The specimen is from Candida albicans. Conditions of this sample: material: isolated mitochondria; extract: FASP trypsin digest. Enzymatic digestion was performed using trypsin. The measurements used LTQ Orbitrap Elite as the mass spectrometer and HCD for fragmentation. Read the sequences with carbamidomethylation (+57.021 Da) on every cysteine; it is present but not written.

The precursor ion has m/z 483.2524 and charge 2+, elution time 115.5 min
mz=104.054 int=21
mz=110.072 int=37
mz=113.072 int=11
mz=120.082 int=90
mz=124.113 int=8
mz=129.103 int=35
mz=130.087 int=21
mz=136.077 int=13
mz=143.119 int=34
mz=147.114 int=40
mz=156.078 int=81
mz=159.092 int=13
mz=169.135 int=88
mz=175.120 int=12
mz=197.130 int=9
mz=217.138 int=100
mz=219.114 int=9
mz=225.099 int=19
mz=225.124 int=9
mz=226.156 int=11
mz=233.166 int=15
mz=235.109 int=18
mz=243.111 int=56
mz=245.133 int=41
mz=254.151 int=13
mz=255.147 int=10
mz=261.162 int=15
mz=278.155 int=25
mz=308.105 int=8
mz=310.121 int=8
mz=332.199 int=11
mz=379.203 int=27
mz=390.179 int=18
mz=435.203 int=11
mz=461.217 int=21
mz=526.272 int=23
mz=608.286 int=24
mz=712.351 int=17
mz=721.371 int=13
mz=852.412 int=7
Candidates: {"IMIFAFSH": "high, 99%"}
Modified residues: none
Elemental formula: C47H68N10O10S
Theoretical neutral mass: 964.4841 Da
Matched intensity: 57%
Bond coverage: 7 of 7
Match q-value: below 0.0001
Protein's organism: Candida albicans
Peak annotations:
104.054	M immonium
110.072	H immonium
120.082	F immonium
156.078	y1
217.138	a2
219.114	int FA
225.099	y2-H2O
233.166	int IF-CO
235.109	int FS
243.111	y2
245.133	b2
261.162	int IF
332.199	int IFA
390.179	y3
461.217	y4
608.286	y5
721.371	y6
852.412	y7